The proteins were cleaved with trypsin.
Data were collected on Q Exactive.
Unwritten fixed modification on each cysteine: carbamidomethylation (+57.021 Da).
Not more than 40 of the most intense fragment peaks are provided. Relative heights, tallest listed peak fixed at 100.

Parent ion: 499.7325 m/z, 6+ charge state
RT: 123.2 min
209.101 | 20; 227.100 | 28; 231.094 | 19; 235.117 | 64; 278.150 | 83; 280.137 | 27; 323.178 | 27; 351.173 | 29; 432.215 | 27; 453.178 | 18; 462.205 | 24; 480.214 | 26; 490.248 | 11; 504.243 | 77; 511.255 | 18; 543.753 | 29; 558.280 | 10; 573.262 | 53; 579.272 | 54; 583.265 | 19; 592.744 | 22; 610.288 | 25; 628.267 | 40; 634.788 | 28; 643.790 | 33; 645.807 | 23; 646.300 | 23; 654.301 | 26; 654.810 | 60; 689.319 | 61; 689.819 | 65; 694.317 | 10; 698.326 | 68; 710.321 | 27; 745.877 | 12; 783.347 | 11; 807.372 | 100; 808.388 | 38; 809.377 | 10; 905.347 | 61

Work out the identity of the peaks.
209.101: AH internal
227.100: b2-NH3
231.094: TE internal
235.117: PH internal
278.150: y2
280.137: AAH internal
351.173: AAAH internal
432.215: b8++
453.178: y7++
504.243: y4
543.753: y10-H3PO4++
558.280: b5
573.262: y5-H3PO4
579.272: y11-H3PO4++
592.744: y10++
610.288: b11-H2O++
628.267: y11++
643.790: y12-H3PO4++
645.807: b12-H2O++
646.300: b12-NH3++
654.810: b12++
689.319: b13-H2O++
689.819: b13-NH3++
694.317: y13-H3PO4++
698.326: b13++
710.321: y6-H3PO4
807.372: y7-H3PO4
905.347: y7

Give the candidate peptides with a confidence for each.
- KDEGKAPHWTSASLTEAAAHPHS[Phospho]PEMK (99%)